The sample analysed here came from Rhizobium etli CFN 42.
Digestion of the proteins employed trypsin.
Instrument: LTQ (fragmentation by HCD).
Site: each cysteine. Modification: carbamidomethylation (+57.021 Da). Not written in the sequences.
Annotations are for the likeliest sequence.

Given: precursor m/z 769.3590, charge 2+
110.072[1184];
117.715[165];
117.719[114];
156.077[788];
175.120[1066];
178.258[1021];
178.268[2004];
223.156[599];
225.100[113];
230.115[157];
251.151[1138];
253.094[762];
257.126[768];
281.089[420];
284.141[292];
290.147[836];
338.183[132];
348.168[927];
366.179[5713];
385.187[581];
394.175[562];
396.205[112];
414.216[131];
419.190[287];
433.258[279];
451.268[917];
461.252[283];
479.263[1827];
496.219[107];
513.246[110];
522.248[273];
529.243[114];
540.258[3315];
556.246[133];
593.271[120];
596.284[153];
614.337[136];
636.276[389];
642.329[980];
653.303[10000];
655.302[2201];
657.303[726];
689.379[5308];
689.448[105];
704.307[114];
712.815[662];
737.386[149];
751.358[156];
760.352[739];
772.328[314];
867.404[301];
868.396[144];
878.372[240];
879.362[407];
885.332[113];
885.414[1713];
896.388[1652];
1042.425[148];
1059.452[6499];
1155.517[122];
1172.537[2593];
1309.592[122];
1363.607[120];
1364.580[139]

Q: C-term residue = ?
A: R, that is, arginine.

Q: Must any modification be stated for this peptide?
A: No reportable modification.

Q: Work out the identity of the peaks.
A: 110.072: immonium H, 175.120: y1, 223.156: int HL-CO, 225.100: int DH-CO, 251.151: int HL, 253.094: int DH, 290.147: y2, 338.183: a3, 348.168: b3-H2O, 366.179: b3, 414.216: int HLY, 419.190: y3, 451.268: a4, 461.252: b4-H2O, 479.263: b4, 529.243: int DHLY, 556.246: y4, 636.276: y5-NH3, 642.329: b5, 653.303: y5, 655.302: y10++, 704.307: y11-NH3++, 712.815: y11++, 760.352: parent-H2O++, 867.404: b7-H2O, 878.372: y7-H2O, 879.362: y7-NH3, 885.414: b7, 896.388: y7, 1042.425: y8-NH3, 1059.452: y8, 1155.517: y9-NH3, 1172.537: y9, 1309.592: y10, 1363.607: b11

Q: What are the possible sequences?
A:
1) IDHLYQDPHEDR | confident

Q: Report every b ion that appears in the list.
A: b3, b4, b5, b7 and b11.

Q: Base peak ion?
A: Peak m/z 653.303 -> y5: the last 5 residues (PHEDR), charge 1+.